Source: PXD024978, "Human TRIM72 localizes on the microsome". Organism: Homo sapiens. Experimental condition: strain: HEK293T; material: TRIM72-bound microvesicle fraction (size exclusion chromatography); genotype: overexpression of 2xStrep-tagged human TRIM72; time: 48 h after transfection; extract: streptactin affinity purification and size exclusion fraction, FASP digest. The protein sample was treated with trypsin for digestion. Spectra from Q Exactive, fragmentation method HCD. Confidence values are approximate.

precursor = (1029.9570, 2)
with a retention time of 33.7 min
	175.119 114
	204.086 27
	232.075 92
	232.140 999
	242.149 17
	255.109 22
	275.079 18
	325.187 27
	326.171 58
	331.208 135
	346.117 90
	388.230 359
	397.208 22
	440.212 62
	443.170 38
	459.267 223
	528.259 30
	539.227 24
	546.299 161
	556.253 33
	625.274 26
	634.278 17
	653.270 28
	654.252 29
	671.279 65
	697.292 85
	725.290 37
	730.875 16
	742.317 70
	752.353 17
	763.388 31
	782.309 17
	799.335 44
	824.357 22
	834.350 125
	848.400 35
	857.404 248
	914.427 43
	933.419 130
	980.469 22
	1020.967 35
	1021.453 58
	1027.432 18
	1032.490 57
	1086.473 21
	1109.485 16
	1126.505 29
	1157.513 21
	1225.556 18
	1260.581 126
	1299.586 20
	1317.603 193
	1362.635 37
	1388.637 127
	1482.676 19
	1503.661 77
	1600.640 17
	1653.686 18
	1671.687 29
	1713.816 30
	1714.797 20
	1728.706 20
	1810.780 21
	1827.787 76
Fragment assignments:
175.12  y1+
232.14  y2+
331.21  y3+
388.23  y4+
459.27  y5+
546.30  y6+
697.29  y7+
834.35  y8+
933.42  y9+
1032.49  y10+
1260.58  y12+
1317.60  y13+
1388.64  y14+
1503.66  y15+
1713.82  y17+
857.40  y17++
914.43  y18++
232.08  b2+
346.12  b3+
443.17  b4+
556.25  b5+
671.28  b6+
742.32  b7+
799.34  b8+
1027.43  b10+
1126.51  b11+
1362.64  b13+
1600.64  b15+
1671.69  b16+
1728.71  b17+
1827.79  b18+
1299.59  y13-H2O+
848.40  y17-H2O++
539.23  b5-NH3+
653.27  b6-H2O+
654.25  b6-NH3+
725.29  b7-NH3+
782.31  b8-NH3+
1653.69  b16-H2O+
528.26  a5+
1021.45  precursor-NH3++
275.08  int C[Carbamidomethyl]N
325.19  int NPL
326.17  int PLD
397.21  int PLDA
440.21  int NPLD
Proposed peptides:
* AC[Carbamidomethyl]NPLDAGPMVVHC[Trioxidation]SAGVGR (0.90)
Mods: carbamidomethylation on C2 and trioxidation on C14; Calculated monoisotopic mass: 2057.9081 Da; Error: -4.2 ppm; Explained intensity: 92%; Backbone bonds with an ion: 17 of 19; Species: Homo sapiens; Precursor neutral mass: 2057.899 Da